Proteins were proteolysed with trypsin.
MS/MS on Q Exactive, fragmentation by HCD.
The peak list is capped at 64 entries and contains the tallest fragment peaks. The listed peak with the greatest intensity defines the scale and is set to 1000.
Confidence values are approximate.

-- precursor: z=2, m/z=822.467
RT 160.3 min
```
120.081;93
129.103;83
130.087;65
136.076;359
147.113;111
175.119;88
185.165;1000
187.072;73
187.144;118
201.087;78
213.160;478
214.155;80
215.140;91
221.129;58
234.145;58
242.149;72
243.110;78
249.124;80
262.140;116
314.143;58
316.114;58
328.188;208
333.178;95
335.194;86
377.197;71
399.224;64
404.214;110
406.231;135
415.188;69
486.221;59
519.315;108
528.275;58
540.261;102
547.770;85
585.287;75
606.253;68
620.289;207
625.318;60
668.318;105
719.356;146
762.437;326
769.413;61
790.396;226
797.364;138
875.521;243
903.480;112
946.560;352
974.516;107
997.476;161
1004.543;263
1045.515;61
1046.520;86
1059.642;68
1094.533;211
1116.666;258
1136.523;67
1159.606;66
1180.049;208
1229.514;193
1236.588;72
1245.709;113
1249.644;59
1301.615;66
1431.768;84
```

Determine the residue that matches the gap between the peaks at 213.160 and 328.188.
Taking the difference yields 115.028, in agreement with aspartate (D), residue mass 115.027.

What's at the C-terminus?
Lysine (K)

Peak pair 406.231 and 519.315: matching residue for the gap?
Gap of 113.084 observed, consistent with residue mass 113.084 for leucine or isoleucine (L/I).

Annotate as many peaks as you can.
ion	m/z
y1	147.11
y2	234.15
y3	335.19
y4	406.23
y5	519.32
y8	762.44
y9	875.52
y10	946.56
y11	1059.64
y12	1116.67
y13	1245.71
y15	1431.77
b2	213.16
b3	328.19
b4	399.22
b6	585.29
b8	769.41
y1-H2O	129.10
y1-NH3	130.09
a2	185.17
internal DA	187.07
internal AE	201.09
internal GLA	242.15
internal DAE	316.11

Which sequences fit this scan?
VLDAEGLALGSVIATSK
Confidence: 99%

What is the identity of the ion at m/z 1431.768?
The m/z 1431.768 peak is y15, meaning the last 15 residues (DAEGLALGSVIATSK), charge 1+.

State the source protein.
pre-rRNA 2'-O-ribose RNA methyltransferase FTSJ3 (FTSJ3, Q5ZKM1, Gallus gallus), residues 649 to 665.

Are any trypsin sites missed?
Zero.